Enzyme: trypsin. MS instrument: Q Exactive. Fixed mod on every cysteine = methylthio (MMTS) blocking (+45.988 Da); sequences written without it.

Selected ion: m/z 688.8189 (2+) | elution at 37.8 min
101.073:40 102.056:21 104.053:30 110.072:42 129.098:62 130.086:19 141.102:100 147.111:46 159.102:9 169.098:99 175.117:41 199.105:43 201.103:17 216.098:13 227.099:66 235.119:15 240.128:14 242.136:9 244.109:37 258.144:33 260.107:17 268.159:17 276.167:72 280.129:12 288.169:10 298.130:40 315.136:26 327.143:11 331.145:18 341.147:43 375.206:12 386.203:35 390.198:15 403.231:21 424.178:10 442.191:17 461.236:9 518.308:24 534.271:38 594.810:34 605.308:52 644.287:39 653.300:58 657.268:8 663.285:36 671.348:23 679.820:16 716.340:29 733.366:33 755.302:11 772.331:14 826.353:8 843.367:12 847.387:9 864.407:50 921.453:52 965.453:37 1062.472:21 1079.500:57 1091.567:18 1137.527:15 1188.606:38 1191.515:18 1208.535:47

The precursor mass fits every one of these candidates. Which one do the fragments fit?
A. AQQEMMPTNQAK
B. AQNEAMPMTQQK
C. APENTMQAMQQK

C
Matched ions (b and y): 2 for A, 3 for B and 13 for C.

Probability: 99%
Peak assignments: 101.073 = immonium Q, 102.056 = immonium E, 104.053 = immonium M, 130.086 = y1-NH3, 141.102 = a2, 147.111 = y1, 169.098 = b2, 216.098 = int(NT), 258.144 = y2-NH3, 260.107 = int(MQ), 280.129 = b3-H2O, 331.145 = int(MQA), 341.147 = int(PEN), 386.203 = y3-NH3, 403.231 = y3, 442.191 = int(PENT), 534.271 = y4, 605.308 = y5, 653.300 = y11++, 679.820 = prec-H2O++, 716.340 = y6-NH3, 733.366 = y6, 755.302 = b7-NH3, 772.331 = b7, 843.367 = b8, 847.387 = y7-NH3, 864.407 = y7, 965.453 = y8, 1062.472 = y9-NH3, 1079.500 = y9, 1191.515 = y10-NH3, 1208.535 = y10